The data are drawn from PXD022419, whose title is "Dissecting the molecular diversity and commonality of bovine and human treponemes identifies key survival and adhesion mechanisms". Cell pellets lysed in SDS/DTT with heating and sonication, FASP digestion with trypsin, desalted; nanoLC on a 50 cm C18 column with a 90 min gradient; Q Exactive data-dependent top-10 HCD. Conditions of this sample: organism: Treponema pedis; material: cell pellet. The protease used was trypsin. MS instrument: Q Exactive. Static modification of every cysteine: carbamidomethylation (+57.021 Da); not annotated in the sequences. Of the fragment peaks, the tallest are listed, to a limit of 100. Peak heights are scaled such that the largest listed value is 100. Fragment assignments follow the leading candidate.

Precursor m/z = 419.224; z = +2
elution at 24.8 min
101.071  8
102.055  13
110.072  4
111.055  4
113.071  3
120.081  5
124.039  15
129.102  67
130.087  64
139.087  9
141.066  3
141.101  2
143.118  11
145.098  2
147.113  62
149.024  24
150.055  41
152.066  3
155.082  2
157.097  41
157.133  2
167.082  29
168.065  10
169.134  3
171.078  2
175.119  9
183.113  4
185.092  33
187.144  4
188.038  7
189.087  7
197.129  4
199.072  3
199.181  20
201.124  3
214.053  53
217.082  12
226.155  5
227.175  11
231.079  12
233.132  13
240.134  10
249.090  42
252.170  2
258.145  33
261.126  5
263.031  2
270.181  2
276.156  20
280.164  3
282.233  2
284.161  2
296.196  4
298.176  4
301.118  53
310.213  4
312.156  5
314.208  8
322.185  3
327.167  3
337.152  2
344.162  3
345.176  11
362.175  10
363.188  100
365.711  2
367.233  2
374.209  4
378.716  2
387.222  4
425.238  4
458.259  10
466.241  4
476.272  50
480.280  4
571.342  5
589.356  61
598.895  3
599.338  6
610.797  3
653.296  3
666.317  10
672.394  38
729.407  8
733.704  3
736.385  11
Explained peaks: y1+ +K = 147.113; y2+ +E = 276.156; y3+ +S = 363.188; y4+ +L = 476.272; y5+ +L = 589.356; y6+ +M[+15.9949] = 736.385; b2+ +TM[+15.9949] = 249.090; b3+ +L = 362.175; y1-H2O+ = 129.102; y1-NH3+ = 130.087; y2-H2O+ = 258.145; y3-H2O+ = 345.176; y4-H2O+ = 458.259; y5-H2O+ = 571.342; y6-CH4SO+ = 672.394; b2-CH4SO+ = 185.092; b2-H2O+ = 231.079; b3-CH4SO+ = 298.176; b3-H2O+ = 344.162; precursor-CH4SO++ = 387.222; int(LS-H2O) = 183.113; int(SE-CO) = 189.087; int(SE-H2O) = 199.072; int(LL-CO) = 199.181; int(LS) = 201.124; int(SE) = 217.082; int(LL) = 227.175; int(M[+15.9949]L-CO) = 233.132; int(M[+15.9949]L) = 261.126; int(LLS-H2O) = 296.196; int(LLS) = 314.208; int(M[+15.9949]LL) = 374.209; E immonium = 102.055
Matches:
1) TM[+15.9949]LLSEK, probability 99%
Mods: oxidation on M2 | Chemical formula: C35H64N8O13S | Theoretical neutral mass: 836.4314 Da | Matched intensity: 62% | Cleavages seen: 6 of 6 | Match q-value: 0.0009 | From protein: KaiC-like domain-containing protein (TPE_1537, S5ZN64) | Neutral mass: 836.433 Da | Residues the ladder does not order: none